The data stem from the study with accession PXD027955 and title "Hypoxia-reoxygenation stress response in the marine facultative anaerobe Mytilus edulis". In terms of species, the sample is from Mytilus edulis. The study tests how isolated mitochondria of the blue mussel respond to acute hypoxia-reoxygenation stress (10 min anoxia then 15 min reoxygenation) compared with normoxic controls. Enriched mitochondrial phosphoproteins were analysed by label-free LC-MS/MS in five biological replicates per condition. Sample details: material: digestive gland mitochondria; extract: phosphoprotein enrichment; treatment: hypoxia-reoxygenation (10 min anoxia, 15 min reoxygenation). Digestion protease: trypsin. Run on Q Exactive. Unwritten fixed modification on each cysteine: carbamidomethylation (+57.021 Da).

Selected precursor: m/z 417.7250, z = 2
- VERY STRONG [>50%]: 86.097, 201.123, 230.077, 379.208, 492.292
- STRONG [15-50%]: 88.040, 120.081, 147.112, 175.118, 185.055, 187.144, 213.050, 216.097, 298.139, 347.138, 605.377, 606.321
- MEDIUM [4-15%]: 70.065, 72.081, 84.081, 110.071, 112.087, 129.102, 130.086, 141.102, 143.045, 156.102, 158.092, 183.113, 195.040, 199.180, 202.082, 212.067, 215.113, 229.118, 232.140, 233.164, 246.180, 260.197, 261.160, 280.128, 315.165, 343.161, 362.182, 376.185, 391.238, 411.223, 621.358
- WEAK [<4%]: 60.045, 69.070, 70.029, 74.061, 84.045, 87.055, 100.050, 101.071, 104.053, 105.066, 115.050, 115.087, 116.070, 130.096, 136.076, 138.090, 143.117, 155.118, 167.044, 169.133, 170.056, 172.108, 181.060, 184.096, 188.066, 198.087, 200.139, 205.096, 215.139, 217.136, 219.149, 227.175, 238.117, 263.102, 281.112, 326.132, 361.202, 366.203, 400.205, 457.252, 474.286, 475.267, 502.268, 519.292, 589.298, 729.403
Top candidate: DNILFGR [very likely]
Mods: none; Elemental formula: C37H59N11O11; Calculated monoisotopic mass: 833.4396 Da; Precursor mass error: -4.9 ppm; Matched intensity: 53%; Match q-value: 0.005; Organism: Mytilus edulis; Observed mass: 833.435 Da
Marked peaks: immonium L/I at 86.10 | immonium N at 87.06 | a1 at 88.04 | immonium R-NH3 at 112.09 | immonium F at 120.08 | y1-NH3 at 158.09 | y1 at 175.12 | int IL-CO at 199.18 | a2 at 202.08 | int FG at 205.10 | b2-H2O at 212.07 | b2-NH3 at 213.05 | y2-NH3 at 215.11 | int IL at 227.18 | b2 at 230.08 | y2 at 232.14 | int LF-CO at 233.16 | int LF at 261.16 | a3 at 315.17 | b3-NH3 at 326.13 | b3 at 343.16 | y3-NH3 at 362.18 | y3 at 379.21 | y4-NH3 at 475.27 | y4 at 492.29 | y5 at 605.38